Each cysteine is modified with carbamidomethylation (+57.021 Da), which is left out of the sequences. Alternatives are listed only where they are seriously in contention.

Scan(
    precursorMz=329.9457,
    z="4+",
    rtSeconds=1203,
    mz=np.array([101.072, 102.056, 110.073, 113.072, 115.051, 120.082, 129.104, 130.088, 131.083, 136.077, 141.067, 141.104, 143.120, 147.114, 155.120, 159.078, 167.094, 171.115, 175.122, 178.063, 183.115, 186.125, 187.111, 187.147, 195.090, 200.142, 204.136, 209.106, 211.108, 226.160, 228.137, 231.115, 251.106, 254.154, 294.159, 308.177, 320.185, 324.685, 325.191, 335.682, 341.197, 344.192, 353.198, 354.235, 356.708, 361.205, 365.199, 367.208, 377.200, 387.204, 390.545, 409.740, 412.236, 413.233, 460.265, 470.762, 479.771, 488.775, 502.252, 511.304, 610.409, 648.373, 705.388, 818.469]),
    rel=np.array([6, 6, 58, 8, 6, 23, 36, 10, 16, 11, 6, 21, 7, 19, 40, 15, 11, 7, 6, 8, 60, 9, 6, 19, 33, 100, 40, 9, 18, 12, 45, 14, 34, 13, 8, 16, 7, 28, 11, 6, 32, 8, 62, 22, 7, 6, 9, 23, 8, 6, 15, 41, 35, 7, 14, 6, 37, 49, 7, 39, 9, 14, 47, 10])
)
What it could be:
1. INIGTIGHVAHGK [0.99]
Mods: none; Elemental formula: C58H97N19O16; Precursor mass error: +13.4 ppm; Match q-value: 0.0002; Cleavage: one end was not made by the enzyme; Stretches of unproven order: I1-N2
Interpreted peaks:
m/z 110.073: immonium H
m/z 129.104: y1-H2O
m/z 130.088: y1-NH3
m/z 131.083: GT-CO internal
m/z 141.067: GT-H2O internal
m/z 143.120: IG-CO internal
m/z 147.114: y1
m/z 159.078: GT internal
m/z 167.094: GH-CO internal
m/z 171.115: IG internal
m/z 186.125: y2-H2O
m/z 187.111: y2-NH3
m/z 195.090: GH internal
m/z 200.142: a2
m/z 204.136: y2
m/z 209.106: AH internal
m/z 211.108: b2-NH3
m/z 228.137: b2
m/z 294.159: GHV internal
m/z 308.177: IGH internal
m/z 324.685: y6++
m/z 341.197: y3
m/z 353.198: y7++
m/z 365.199: GHVA internal
m/z 409.740: y8++
m/z 412.236: y4
m/z 460.265: y9++
m/z 479.771: y10-H2O++
m/z 488.775: y10++
m/z 511.304: y5
m/z 705.388: y7
m/z 818.469: y8

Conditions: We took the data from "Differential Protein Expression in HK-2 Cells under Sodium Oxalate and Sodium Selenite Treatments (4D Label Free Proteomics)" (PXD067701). Organism(s): Homo sapiens. Conditions of this sample: strain: HK-2; material: cells. enzyme=trypsin. Mass spectrometer: Q Exactive. Fragmentation method: HCD.